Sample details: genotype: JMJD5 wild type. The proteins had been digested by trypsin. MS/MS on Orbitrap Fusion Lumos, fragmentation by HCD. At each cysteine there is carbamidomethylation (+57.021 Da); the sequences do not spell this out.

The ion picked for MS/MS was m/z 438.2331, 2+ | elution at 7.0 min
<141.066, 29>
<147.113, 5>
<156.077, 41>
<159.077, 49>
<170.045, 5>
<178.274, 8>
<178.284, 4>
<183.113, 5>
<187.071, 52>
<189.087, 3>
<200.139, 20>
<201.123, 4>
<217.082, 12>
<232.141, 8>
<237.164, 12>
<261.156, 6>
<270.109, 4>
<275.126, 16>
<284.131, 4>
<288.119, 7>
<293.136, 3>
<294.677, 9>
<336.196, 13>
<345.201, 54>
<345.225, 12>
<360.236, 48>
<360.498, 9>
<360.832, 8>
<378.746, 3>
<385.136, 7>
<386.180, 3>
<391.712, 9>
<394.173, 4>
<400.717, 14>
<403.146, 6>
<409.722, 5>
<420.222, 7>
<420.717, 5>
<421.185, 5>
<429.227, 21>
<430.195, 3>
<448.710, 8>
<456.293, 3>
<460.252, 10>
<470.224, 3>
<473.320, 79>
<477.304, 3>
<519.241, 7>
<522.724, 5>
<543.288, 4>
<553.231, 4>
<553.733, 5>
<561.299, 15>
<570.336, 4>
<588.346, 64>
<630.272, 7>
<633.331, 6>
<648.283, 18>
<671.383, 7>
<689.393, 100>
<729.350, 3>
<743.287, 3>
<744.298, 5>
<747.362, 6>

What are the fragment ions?
y1 +K at 147.113 | y3 +GR at 360.236 | y4 +I at 473.320 | y4²⁺ at 237.164 | y5 +D at 588.346 | y5²⁺ at 294.677 | y6 +T at 689.393 | y6²⁺ at 345.201 | y7²⁺ +E at 409.722 | b2 +GE at 187.071 | b3 +T at 288.119 | b4 +D at 403.146 | b7 +IGR at 729.350 | y4-NH3 at 456.293 | y5-H2O at 570.336 | y6-H2O at 671.383 | y6-H2O²⁺ at 336.196 | y7-H2O²⁺ at 400.717 | b3-H2O at 270.109 | b4-H2O at 385.136 | a2 at 159.077 | p-H2O²⁺ at 429.227 | TD-CO internal at 189.087 | TD internal at 217.082

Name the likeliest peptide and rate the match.
GETDIGRK
P(correct): 99%

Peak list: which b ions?
b2, b3, b4 and b7.

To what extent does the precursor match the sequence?
Calculation gives m/z 438.2327, hence an error of +0.9 ppm.

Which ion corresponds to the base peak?
The peak at m/z 689.393 is the ion y6, which here means the last 6 residues (TDIGRK), charge 1+.